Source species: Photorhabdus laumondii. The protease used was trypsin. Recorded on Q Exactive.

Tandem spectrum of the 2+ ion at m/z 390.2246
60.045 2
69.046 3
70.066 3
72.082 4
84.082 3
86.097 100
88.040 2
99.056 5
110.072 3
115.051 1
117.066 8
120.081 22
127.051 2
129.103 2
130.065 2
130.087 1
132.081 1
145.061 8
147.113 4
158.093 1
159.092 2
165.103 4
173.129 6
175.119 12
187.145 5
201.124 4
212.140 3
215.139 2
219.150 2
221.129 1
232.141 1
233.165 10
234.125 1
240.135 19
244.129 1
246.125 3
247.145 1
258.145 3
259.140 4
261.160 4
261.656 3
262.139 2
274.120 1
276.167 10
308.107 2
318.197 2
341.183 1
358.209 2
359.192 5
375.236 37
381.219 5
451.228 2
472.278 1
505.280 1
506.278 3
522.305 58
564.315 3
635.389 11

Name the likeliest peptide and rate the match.
GSLFVTR, confident

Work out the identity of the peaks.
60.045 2 Imm-S
69.046 3 ?
70.066 3 ?
72.082 4 Imm-V
84.082 3 ?
86.097 100 Imm-L/I
88.040 2 ?
99.056 5 ?
110.072 3 ?
115.051 1 ?
117.066 8 a2+
120.081 22 Imm-F
127.051 2 b2-H2O+
129.103 2 ?
130.065 2 ?
130.087 1 ?
132.081 1 ?
145.061 8 b2+
147.113 4 ?
158.093 1 y1-NH3+
159.092 2 ?
165.103 4 ?
173.129 6 SL-CO internal
175.119 12 y1+
187.145 5 ?
201.124 4 SL internal
212.140 3 ?
215.139 2 ?
219.150 2 FV-CO internal
221.129 1 ?
232.141 1 ?
233.165 10 LF-CO internal
234.125 1 ?
240.135 19 b3-H2O+
244.129 1 ?
246.125 3 ?
247.145 1 FV internal
258.145 3 b3+
259.140 4 y2-NH3+
261.160 4 LF internal
261.656 3 y4++
262.139 2 ?
274.120 1 ?
276.167 10 y2+
308.107 2 ?
318.197 2 y5++
341.183 1 ?
358.209 2 y3-NH3+
359.192 5 ?
375.236 37 y3+
381.219 5 precursor-H2O++
451.228 2 ?
472.278 1 ?
505.280 1 y4-NH3+
506.278 3 ?
522.305 58 y4+
564.315 3 ?
635.389 11 y5+

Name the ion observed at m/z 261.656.
The identity of the m/z 261.656 peak is y4++: the last 4 residues (FVTR), charge 2+.

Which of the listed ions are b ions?
b2 and b3.